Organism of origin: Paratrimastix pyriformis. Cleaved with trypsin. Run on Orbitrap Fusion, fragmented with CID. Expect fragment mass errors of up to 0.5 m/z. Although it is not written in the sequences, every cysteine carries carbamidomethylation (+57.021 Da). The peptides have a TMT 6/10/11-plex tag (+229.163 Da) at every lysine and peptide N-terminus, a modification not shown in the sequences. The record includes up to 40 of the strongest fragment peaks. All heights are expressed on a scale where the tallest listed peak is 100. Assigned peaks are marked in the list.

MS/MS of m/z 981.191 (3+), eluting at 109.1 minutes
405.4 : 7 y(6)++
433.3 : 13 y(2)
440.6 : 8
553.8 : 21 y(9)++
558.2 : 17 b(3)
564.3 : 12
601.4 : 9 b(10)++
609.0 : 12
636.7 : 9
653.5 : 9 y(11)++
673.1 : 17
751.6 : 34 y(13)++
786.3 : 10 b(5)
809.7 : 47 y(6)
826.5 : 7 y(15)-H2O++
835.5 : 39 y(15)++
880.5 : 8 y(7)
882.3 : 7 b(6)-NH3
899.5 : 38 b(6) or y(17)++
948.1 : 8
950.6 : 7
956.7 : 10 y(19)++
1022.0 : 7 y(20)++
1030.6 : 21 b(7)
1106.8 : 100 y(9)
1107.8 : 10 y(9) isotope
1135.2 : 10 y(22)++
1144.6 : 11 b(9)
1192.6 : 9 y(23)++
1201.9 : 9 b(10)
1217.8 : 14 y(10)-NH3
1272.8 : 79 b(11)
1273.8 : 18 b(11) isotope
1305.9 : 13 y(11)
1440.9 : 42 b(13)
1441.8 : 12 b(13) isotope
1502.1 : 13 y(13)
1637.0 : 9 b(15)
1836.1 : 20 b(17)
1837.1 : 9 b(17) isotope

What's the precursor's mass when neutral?
2940.551 Da, the result of (m/z minus 1.00728) times 3.

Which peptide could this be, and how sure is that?
#1 NVDDLLMGGGAPAPVAQPEAPAHAGK: 0.99

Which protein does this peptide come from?
60S acidic ribosomal protein P1 (PAPYR_11748, A0ABQ8U5K9), residues 55 to 80.

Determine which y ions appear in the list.
y2, y6, y7, y9, y11, y13, y15, y19, y20, y22 and y23.

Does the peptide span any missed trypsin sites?
Missed cleavages: none.

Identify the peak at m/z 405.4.
m/z: 405.4 | Ion: y(6)++ | Description: the last 6 residues (PAHAGK), charge 2+